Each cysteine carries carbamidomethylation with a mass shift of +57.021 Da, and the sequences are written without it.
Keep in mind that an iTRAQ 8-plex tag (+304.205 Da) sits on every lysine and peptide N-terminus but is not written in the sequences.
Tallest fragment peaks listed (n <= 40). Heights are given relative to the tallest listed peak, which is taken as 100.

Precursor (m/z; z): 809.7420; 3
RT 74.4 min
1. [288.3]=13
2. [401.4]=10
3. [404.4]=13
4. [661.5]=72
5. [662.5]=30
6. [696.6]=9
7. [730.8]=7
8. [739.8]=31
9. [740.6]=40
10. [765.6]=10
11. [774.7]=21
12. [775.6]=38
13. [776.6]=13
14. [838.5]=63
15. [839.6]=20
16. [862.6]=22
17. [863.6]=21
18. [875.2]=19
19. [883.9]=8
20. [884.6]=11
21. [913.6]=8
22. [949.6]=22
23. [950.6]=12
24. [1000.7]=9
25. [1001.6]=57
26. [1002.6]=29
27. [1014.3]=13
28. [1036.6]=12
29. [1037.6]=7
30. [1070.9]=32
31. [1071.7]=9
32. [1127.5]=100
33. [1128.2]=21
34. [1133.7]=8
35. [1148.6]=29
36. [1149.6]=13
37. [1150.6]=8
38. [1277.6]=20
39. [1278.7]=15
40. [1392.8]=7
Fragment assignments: {"288.3": "y2 +IR", "401.4": "y3 +L", "661.5": "y5 +PY", "775.6": "y6 +N", "862.6": "y7 +S", "949.6": "y8 +S", "1036.6": "y9 +S", "404.4": "b1 +V", "838.5": "b5", "1001.6": "b6 +Y", "1148.6": "b7 +F", "1277.6": "b8 +E", "696.6": "b9 2+ +N", "739.8": "b10 2+ +S", "883.9": "b13 2+ +SSN", "1014.3": "b15 2+ +PY", "1070.9": "b16 2+ +L", "1127.5": "b17 2+ +I", "1133.7": "y10-NH3", "730.8": "b10-H2O 2+", "774.7": "b11-H2O 2+", "875.2": "b13-H2O 2+", "662.5": "y5 isotope", "776.6": "y6 isotope", "839.6": "b5 isotope", "950.6": "y8 isotope", "1002.6": "b6 isotope", "1037.6": "y9 isotope", "1149.6": "b7 isotope", "1278.7": "b8 isotope"}
Likeliest peptide: VGDYVYFENSSSNPYLIR (confidence 99%)
PTMs: only the fixed ones | Molecular formula: C104[13C]7H163N26[15N]O34 | Cleavages seen: 13 of 17 | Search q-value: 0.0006

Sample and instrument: The sample is from Rattus rattus. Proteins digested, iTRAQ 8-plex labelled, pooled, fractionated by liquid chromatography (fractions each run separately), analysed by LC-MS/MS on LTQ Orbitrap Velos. The sample: material: INS-1E insulinoma cells; strain: INS-1E. The protease used was trypsin. How were the spectra acquired? On LTQ Orbitrap Velos, using CID. MS2 resolution: low (0.5 m/z tolerance).